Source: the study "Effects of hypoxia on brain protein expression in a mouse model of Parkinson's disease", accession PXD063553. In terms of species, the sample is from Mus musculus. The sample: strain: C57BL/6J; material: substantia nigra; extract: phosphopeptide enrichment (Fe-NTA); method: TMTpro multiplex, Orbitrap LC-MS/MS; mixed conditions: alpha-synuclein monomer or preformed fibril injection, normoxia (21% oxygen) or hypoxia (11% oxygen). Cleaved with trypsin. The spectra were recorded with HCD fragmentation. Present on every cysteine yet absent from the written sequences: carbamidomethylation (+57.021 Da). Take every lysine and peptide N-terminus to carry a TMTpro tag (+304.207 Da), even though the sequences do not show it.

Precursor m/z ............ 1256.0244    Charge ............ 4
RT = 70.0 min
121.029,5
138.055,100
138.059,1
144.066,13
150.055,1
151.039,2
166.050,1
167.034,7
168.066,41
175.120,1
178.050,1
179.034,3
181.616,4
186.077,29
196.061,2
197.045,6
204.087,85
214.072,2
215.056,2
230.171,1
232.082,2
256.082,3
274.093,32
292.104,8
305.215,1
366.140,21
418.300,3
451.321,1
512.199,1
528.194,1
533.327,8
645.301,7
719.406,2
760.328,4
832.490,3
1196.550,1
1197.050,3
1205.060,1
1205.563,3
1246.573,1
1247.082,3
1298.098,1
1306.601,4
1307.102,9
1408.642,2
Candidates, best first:
* LDWLGNCSGLNDDSYGYR with an N-glycan of about 2612 Da, composition not settled 0.90
Precursor neutral mass: 5020.068 Da
Explained peaks: 138.055 (ox HexNAc fragment), 144.066 (ox HexNAc fragment), 168.066 (ox HexNAc-2H2O), 175.120 (y1), 186.077 (ox HexNAc-H2O), 204.087 (ox HexNAc), 274.093 (ox NeuAc-H2O), 292.104 (ox NeuAc), 305.215 (tag ion), 366.140 (ox HexHexNAc), 418.300 (b1), 512.199 (ox HexHexNAcFuc), 528.194 (ox Hex2HexNAc), 533.327 (b2), 645.301 (y5), 719.406 (b3), 760.328 (y6), 832.490 (b4), 1205.060 (Y0++), 1205.563 (Y0++ isotope), 1306.601 (Y1++), 1307.102 (Y1++ isotope)